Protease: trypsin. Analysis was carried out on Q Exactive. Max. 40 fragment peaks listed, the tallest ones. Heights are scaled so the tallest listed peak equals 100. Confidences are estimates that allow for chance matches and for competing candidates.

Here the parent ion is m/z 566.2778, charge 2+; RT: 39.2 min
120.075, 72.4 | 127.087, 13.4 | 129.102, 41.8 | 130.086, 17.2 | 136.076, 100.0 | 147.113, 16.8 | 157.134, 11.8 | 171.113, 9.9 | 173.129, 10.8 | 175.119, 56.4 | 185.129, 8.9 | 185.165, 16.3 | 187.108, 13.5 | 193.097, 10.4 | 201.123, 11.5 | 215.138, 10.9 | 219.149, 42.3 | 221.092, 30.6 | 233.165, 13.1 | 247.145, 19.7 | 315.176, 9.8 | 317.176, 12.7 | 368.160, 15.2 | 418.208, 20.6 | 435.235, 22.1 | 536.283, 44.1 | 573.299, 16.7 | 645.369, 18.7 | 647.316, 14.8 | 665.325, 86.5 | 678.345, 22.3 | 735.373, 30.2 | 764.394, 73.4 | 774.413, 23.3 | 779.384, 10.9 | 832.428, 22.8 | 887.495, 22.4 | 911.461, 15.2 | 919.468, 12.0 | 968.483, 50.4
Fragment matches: 175.119 (y1 +R) | 435.235 (y3 +PY) | 536.283 (y4 +T) | 665.325 (y5 +E) | 764.394 (y6 +V) | 911.461 (y7 +F) | 968.483 (y8 +G) | 221.092 (b2 +YG) | 368.160 (b3 +F) | 418.208 (y3-NH3) | 647.316 (y5-H2O) | 193.097 (a2) | 219.149 (int(FV-CO)) | 247.145 (int(FV)) | 136.076 (imm. Y)
Sequence: YGFVETPYR, probability 99%
Mods: none; Formula: C54H74N12O15; Calculated mass: 1130.5397 Da; Cleavages seen: 7 of 8; Order taken from the database: P7-Y8